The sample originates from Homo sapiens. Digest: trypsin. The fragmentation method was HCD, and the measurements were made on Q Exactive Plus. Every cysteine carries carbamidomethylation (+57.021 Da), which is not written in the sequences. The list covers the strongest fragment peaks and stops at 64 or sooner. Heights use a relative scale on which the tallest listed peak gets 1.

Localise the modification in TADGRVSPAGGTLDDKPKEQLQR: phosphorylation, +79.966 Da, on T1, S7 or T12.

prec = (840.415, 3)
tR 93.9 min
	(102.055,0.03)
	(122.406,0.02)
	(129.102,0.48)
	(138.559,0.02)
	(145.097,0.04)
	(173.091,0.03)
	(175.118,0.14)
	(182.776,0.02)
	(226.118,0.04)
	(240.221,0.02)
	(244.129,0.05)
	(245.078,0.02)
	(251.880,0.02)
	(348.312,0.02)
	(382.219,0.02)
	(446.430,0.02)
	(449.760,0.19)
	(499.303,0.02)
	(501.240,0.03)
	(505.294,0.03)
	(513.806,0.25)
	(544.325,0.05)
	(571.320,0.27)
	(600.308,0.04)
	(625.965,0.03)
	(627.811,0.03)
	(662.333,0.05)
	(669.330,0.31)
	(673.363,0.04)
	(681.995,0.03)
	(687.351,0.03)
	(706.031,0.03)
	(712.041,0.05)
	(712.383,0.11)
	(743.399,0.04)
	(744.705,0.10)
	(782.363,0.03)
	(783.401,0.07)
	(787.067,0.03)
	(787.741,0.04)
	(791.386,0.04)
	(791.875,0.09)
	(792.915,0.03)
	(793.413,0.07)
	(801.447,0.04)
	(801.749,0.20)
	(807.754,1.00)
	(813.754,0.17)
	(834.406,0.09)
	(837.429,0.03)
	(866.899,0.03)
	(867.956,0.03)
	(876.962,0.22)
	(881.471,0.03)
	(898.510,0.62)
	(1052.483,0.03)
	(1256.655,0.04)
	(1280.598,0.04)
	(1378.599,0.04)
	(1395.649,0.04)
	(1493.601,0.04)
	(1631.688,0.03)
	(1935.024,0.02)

Placement on S7 fits y14^2 at 792.915 and y16^2 at 876.962; placement on T12 does not. Looking at b2 at 173.091, b5 at 501.240 and b6 at 600.308, the match is with S7, not with T1. Site = S7; peptide = TADGRVS(ph)PAGGTLDDKPKEQLQR.

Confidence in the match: confident, 99%
Ions assigned: 175.118: y1, 544.325: y4, 673.363: y5, 801.447: y6, 898.510: y7, 449.760: y7^2, 513.806: y8^2, 571.320: y9^2, 1256.655: y10, 792.915: y14^2, 876.962: y16^2, 744.705: y20^3, 173.091: b2, 501.240: b5, 600.308: b6, 1378.599: b14, 1493.601: b15, 1052.483: b20^2, 881.471: y7-17, 505.294: y8-17^2, 867.956: y16-18^2, 669.330: b7-98, 837.429: b9-98, 1395.649: b15-98, 145.097: a2, 807.754: parent-98^3, 834.406: parent-18^3, 226.118: PAG internal, 244.129: DK internal, 102.055: imm. E